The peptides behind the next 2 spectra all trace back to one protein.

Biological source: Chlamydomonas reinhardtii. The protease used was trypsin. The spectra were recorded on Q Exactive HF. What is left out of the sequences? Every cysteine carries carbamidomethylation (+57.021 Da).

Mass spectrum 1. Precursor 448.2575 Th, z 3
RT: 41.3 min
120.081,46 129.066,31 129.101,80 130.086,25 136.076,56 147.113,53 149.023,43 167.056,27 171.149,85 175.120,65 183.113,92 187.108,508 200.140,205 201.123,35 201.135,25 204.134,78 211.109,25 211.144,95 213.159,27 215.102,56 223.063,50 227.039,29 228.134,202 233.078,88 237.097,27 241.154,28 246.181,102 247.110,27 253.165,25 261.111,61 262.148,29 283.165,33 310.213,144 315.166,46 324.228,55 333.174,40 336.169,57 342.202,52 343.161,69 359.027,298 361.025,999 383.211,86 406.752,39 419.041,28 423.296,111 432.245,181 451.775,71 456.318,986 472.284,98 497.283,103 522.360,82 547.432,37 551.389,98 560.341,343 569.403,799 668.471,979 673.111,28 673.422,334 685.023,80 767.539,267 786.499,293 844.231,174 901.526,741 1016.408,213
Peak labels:
| m/z | ion |
|---|---|
| 901.526 | y8 |
| 187.108 | a2 |
| 560.341 | y5 |
| 673.422 | y6 |
| 786.499 | y7 |
| 432.245 | y4 |
| 497.283 | b9-17(2+) |
| 129.101 | y1-18 |
| 204.134 | y2 |
| 343.161 | int. NLD |
| 215.102 | b2 |
| 147.113 | y1 |
| 342.202 | int. LDL |
| 315.166 | y3-18 |
| 333.174 | y3 |
| 130.086 | y1-17 |
Candidate peptides: {"DVNLDLIKVEGK": "almost certain"}
Probable co-eluting peptide: GAVVLPLVK [z=2] - b2 129.066, b3 228.134, y2 246.181, y4 456.318, y5 569.403, y6 668.471, y7 767.539

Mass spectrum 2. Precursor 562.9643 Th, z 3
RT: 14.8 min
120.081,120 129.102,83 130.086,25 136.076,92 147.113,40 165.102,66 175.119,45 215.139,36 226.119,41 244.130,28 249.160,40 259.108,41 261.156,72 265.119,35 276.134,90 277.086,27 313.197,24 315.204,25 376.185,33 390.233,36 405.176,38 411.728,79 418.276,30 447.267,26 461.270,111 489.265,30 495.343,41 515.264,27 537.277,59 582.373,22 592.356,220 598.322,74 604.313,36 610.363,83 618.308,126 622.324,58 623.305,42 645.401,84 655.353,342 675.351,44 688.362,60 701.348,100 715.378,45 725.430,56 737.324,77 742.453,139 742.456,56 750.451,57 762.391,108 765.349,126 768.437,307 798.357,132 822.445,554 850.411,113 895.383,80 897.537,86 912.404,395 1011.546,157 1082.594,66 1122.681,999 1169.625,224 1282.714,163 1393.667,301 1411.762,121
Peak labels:
| m/z | ion |
|---|---|
| 655.353 | y7 |
| 768.437 | y8 |
| 1169.625 | y12 |
| 1282.714 | y13 |
| 1011.546 | y10 |
| 1411.762 | y14 |
| 120.081 | immonium F |
| 461.270 | y5 |
| 276.134 | b2 |
| 129.102 | y1-18 |
| 598.322 | y6 |
| 1082.594 | y11 |
| 226.119 | int. GSV-18 |
| 259.108 | b2-17 |
| 147.113 | y1 |
| 405.176 | b3 |
| 390.233 | y4 |
| 244.130 | int. GSV |
| 315.204 | y3-18 |
| 130.086 | y1-17 |
Candidate peptides: {"FQELSADKLGHAGSVK": "almost certain"}

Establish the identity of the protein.
T-complex protein 1 subunit epsilon (CHLRE_03g156750v5, A8J7J2).

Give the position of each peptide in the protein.
DVNLDLIKVEGK (199-210), FQELSADKLGHAGSVK (341-356).

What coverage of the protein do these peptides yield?
28 of 536 residues (5%).